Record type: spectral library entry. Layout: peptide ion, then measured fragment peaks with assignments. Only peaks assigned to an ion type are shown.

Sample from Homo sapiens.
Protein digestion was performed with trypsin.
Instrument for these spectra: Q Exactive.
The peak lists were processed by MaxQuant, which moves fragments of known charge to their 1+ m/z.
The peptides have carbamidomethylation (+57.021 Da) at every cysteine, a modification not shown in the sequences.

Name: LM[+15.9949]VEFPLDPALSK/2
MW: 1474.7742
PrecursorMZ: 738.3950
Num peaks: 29
197.129 9 b2-64
216.134 3 y2-18
234.144 12 y2
261.127 49 b2
282.181 15 internal PAL
284.123 9 internal DPA
296.196 2 b3-64
326.171 35 internal PLD
342.181 2 b3-18
347.230 8 y3
360.196 16 b3
369.213 11 internal PALS
376.154 6 internal M[+15.9949]VE
397.207 3 internal LDPA
418.267 4 y4
425.241 3 b4-64
473.241 6 internal VEFP
489.238 3 b4
494.262 8 internal PLDPA
497.309 7 y5-18
515.319 100 y5
572.305 1 b5-64
607.345 9 internal PLDPAL
630.346 9 y6
743.433 2 y7
840.481 44 y8
987.559 15 y9
1116.602 5 y10
1215.661 3 y11
Certainty: confident, 99%

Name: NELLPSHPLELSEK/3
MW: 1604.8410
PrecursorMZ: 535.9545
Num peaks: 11
216.097 14 a2
226.082 18 b2-18
244.092 16 b2
357.177 7 b3
363.187 9 y3
476.272 28 y4
476.762 9 y8^2
568.801 10 y10^2
718.394 8 y6
815.450 100 y7
952.505 11 y8
Certainty: confident, 99%

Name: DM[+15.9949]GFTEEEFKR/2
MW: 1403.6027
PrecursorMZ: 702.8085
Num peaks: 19
199.071 21 b2-64
256.093 15 b3-64
263.070 40 b2
302.080 9 b3-18
303.214 5 y2
320.091 27 b3
433.259 2 y3-17
450.284 19 y3
543.270 3 y8^2
579.324 20 y4
708.369 44 y5
819.402 7 y6-18
837.415 38 y6
920.447 2 y7-18
921.438 6 y7-17
938.459 100 y7
1085.531 26 y8
1124.532 10 y9-18
1142.552 98 y9
Certainty: confident, 99%

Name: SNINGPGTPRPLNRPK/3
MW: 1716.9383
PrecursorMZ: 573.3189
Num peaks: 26
184.072 1 b2-18
185.056 12 b2-17
200.139 6 internal NI-28
202.082 54 b2
212.103 3 internal GPG
226.154 2 y2-18
228.134 6 internal NI
244.165 3 y2
298.141 3 b3-17
315.167 2 b3
480.792 3 y8-17^2
481.291 5 internal RPLN
539.829 4 y9^2
568.344 2 y10^2
608.357 2 y11-17^2
724.446 16 y6
749.941 1 y14-18^2
960.577 18 y8-17
977.602 10 y8
1232.724 28 y11
1272.721 16 y12-17
1289.745 65 y12
1386.766 52 y13-17
1403.789 100 y13
1499.848 5 y14-17
1516.874 31 y14
Certainty: confident, 99%

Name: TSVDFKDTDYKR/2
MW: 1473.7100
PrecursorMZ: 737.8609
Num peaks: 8
189.086 5 b2
466.278 8 y3
682.351 10 y5
797.380 17 y6
908.448 100 y7-17
925.472 8 y7
1072.528 7 y8
1187.573 10 y9
Certainty: confident, 99%

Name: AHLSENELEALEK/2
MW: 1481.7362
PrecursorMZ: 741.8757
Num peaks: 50
181.109 20 a2
185.128 2 internal AL
201.087 1 internal EA
201.123 3 internal LS
209.103 100 b2
215.139 4 internal EL-28
216.098 5 internal EN-28
223.155 5 internal HL-28
225.122 1 internal EL-18
226.081 2 internal EN-18
243.134 7 internal EL
244.093 5 internal EN
251.150 7 internal HL
258.145 14 y2-18
276.156 8 y2
304.177 7 b3-18
314.172 5 internal LEA
322.187 28 b3
331.124 2 internal SEN
338.181 1 internal HLS
357.177 3 internal NEL
389.240 8 y3
391.210 1 b4-18
409.220 3 b4
443.213 1 internal ELEA
444.210 1 internal LSEN
460.171 5 internal SENE
460.276 18 y4
486.219 3 internal ENEL
512.241 2 b9^2
520.254 2 b5-18
589.318 10 y5
652.307 5 b6
702.408 5 y6
763.332 1 b7-18
781.349 17 b7
831.450 1 y7
866.432 1 a8
894.429 6 b8
945.484 4 y8
1005.469 1 b9-18
1006.456 1 b9-17
1023.480 12 b9
1074.522 4 y9
1076.509 2 b10-18
1094.509 10 b10
1161.565 30 y10
1207.591 1 b11
1274.649 26 y11
1411.711 4 y12
Certainty: confident, 99%